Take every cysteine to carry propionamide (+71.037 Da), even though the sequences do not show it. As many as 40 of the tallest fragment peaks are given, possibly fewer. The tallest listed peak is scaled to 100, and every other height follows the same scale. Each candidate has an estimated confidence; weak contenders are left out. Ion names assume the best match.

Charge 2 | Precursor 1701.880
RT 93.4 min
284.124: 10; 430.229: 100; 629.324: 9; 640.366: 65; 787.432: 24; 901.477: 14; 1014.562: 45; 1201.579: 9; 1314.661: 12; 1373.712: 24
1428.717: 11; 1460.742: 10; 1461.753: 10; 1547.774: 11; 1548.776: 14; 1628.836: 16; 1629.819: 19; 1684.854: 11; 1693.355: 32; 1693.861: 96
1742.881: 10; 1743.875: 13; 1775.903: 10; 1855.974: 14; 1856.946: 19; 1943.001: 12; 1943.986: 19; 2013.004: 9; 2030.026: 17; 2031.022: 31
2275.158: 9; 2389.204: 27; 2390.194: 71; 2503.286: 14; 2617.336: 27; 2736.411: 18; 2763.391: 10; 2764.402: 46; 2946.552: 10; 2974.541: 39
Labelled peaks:
430.229,y4
640.366,y6 +PL
787.432,y7 +F
901.477,y8 +N
1014.562,y9 +L
1373.712,y12 +PFD
1460.742,y13 +S
1547.774,y14 +S
629.324,b5
1201.579,b11
1314.661,b12 +L
1428.717,b13 +N
1628.836,b15 +SL
1742.881,b16 +N
1855.974,b17 +L
1943.001,b18 +S
2030.026,b19 +S
2389.204,b22 +PFD
2763.391,b25 +LNF
2013.004,b19-NH3
1693.355,parent-NH3++
284.124,int. PGE
1461.753,y13 isotope
1548.776,y14 isotope
1693.861,parent-NH3++ isotope
1743.875,b16 isotope
2031.022,b19 isotope
2390.194,b22 isotope
ID: RLETEASTGQQLNSLNLSSPFDLNFPLPGEK (90%)
Elemental formula: C149H236N40O51; Calculated mass: 3401.7103 Da; Bonds covered: 14 of 30; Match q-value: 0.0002; Precursor neutral mass: 3401.745 Da

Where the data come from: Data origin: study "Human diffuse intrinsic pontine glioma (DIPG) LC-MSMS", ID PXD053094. Taxonomy: Homo sapiens. Conditions of this sample: material: anti-Flag immunoprecipitate from whole-cell lysate; extract: Flag affinity pull-down, SDS-PAGE gel bands. Proteins were proteolysed with trypsin. Run on Q Exactive HF, fragmented with HCD.